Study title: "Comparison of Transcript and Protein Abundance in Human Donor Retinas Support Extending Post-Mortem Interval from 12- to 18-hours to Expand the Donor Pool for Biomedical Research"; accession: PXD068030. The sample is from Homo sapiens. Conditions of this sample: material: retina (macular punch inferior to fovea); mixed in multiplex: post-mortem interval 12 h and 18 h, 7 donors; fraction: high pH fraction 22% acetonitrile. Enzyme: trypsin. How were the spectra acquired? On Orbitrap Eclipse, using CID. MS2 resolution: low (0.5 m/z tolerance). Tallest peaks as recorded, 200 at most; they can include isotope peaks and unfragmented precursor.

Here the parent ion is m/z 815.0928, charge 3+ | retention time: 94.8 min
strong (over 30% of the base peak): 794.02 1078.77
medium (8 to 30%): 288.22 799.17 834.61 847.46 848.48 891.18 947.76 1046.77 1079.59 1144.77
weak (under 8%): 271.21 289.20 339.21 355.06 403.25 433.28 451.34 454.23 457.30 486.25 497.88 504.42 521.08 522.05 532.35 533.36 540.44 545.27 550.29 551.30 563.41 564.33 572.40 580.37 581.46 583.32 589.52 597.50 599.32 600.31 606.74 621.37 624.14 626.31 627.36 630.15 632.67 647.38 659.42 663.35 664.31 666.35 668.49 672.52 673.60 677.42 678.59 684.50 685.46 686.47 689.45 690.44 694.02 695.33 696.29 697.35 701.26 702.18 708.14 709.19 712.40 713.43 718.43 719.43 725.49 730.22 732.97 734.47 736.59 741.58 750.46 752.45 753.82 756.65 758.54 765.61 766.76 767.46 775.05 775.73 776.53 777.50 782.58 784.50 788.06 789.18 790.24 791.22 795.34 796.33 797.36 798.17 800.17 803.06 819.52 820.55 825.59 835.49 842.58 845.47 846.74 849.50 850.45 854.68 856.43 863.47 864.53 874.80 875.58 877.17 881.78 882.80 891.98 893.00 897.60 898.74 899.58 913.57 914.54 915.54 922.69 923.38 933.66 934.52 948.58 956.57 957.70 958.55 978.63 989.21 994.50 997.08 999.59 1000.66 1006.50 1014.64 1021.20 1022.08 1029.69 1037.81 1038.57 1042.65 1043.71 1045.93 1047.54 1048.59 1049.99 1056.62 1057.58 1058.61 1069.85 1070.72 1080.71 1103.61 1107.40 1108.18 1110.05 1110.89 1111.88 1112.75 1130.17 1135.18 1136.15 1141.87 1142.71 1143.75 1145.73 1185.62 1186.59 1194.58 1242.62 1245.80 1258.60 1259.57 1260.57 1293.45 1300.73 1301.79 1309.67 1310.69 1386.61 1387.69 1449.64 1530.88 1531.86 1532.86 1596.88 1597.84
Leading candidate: (tmtpro)-QVWEPLQDTEHLIM(ox)DLR
Match confidence: 0.99
Close rivals: -
PTMs: a TMTpro tag on the N-terminus and oxidation on M14
Mass error: +1.1 ppm
Intensity explained: 45%
Bonds covered: 15 of 16
Source protein: Retinol-binding protein 3 (RBP3, P10745)
Residues: 463-479
Neutral mass: 2442.257 Da
Identified fragments:
mz,ion
288.22,y2+
550.29,y4+
663.35,y5+
776.53,y6+
913.57,y7+
1042.65,y8+
572.40,y9++
1258.60,y10+
694.02,y11++
799.17,y13++
863.47,y14++
956.57,y15++
433.28,b1+
532.35,b2+
718.43,b3+
847.46,b4+
1057.58,b6+
1300.73,b8+
1530.88,b10+
834.61,b11++
891.18,b12++
947.76,b13++
1021.20,b14++
1078.77,b15++
1135.18,b16++
533.36,b2+ M+1
551.30,y4+ M+1
664.31,y5+ M+1
719.43,b3+ M+1
777.50,y6+ M+1
848.48,b4+ M+1
914.54,y7+ M+1
1043.71,y8+ M+1
1058.61,b6+ M+1
1259.57,y10+ M+1
1301.79,b8+ M+1
1531.86,b10+ M+1